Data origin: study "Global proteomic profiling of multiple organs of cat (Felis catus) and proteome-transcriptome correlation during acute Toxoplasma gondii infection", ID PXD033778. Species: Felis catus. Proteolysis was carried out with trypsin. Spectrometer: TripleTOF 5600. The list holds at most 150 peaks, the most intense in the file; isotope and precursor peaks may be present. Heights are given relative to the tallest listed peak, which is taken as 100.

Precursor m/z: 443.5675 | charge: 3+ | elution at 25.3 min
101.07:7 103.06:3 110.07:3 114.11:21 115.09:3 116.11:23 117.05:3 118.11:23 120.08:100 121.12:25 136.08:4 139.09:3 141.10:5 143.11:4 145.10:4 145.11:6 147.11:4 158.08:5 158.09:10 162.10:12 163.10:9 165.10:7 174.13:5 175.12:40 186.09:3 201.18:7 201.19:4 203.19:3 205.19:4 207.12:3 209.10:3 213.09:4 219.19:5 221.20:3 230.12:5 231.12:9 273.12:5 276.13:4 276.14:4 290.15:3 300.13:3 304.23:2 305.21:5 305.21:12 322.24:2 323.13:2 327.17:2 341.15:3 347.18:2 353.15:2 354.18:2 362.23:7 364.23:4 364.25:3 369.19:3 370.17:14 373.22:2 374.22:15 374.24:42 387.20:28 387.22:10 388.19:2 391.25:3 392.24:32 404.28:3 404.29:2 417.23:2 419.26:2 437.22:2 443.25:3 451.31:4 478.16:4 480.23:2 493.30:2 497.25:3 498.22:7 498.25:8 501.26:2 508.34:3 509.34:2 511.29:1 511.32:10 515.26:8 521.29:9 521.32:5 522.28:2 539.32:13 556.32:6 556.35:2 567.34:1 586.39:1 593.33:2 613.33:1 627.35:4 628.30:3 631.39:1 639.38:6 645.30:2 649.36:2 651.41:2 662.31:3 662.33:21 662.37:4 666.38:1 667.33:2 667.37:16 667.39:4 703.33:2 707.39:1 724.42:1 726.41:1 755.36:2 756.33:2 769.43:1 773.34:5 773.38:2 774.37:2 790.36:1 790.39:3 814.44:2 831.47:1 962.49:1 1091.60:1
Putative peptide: [iTRAQ8plex]-SFQFQPDR 99%
Mods: an iTRAQ 8-plex tag on the N-terminus | Elemental formula: C53[13C]7H89N16[15N]O17 | Theoretical neutral mass: 1327.6828 Da | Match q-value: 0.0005 | Observed mass: 1327.681 Da
Fragment annotation: y1+ at 175.12, b1+ at 392.24, y3+ at 387.20, tag reporter at 118.11, tag reporter at 116.11, tag reporter at 114.11, y5+ at 662.33, b3+ at 667.37, y3-NH3+ at 370.17, b2+ at 539.32, whole tag at 305.21, a2+ at 511.32, y1-NH3+ at 158.09, b2-H2O+ at 521.29, y4+ at 515.26, y4-NH3+ at 498.22, a3+ at 639.38, y2-NH3+ at 273.12, y6-NH3+ at 773.34, int. PD at 213.09, y4-H2O+ at 497.25, a1+ at 364.25, y2+ at 290.15, y3-H2O+ at 369.19, y6+ at 790.39, int. QPD at 341.15, y5-NH3+ at 645.30, b3-H2O+ at 649.36, b4+ at 814.44